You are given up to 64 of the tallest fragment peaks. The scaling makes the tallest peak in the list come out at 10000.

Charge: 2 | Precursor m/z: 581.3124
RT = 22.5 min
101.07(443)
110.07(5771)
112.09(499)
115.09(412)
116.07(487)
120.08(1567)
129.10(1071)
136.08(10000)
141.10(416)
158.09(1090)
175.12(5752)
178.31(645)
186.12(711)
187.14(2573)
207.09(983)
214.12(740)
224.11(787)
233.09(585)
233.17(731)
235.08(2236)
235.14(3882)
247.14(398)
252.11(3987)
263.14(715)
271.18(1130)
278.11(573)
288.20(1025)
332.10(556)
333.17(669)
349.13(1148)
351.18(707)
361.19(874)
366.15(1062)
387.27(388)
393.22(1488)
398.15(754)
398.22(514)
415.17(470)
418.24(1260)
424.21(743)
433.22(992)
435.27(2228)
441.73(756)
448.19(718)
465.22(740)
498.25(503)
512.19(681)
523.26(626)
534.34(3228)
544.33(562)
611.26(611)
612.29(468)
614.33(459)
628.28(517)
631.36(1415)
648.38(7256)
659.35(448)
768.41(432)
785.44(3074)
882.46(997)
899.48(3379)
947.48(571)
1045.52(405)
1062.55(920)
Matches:
- VYNHNVFLR - 0.50
- VYNHNVFIR - 0.50
Mass alone cannot separate the I and L versions.
Marked peaks, taking the likeliest candidate: imm(H) 110.07; imm(R-NH3) 112.09; imm(F) 120.08; imm(Y) 136.08; y1-NH3 158.09; y1 175.12; NV-CO internal 186.12; NV internal 214.12; NH-CO internal 224.11; a2 235.14; VF internal 247.14; NH internal 252.11; b2 263.14; y2-NH3 271.18; YN internal 278.11; y2 288.20; HNV internal 351.18; NVF internal 361.19; NHN internal 366.15; y6 2+ 393.22; YNH internal 415.17; y3-NH3 418.24; y3 435.27; y7-NH3 2+ 441.73; NHNV internal 465.22; HNVF internal 498.25; y8-NH3 2+ 523.26; y4 534.34; b5-NH3 611.26; b5 628.28; y5-NH3 631.36; y5 648.38; y6-NH3 768.41; y6 785.44; y7-NH3 882.46; y7 899.48; y8-NH3 1045.52; y8 1062.55

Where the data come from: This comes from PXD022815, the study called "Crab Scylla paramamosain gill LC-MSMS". Sampled organism(s): Scylla paramamosain. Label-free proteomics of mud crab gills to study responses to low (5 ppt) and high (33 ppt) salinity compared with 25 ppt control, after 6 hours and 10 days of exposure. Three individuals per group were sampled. The proteins had been digested by trypsin. Fragment spectra were generated by HCD and measured on Orbitrap Fusion Lumos.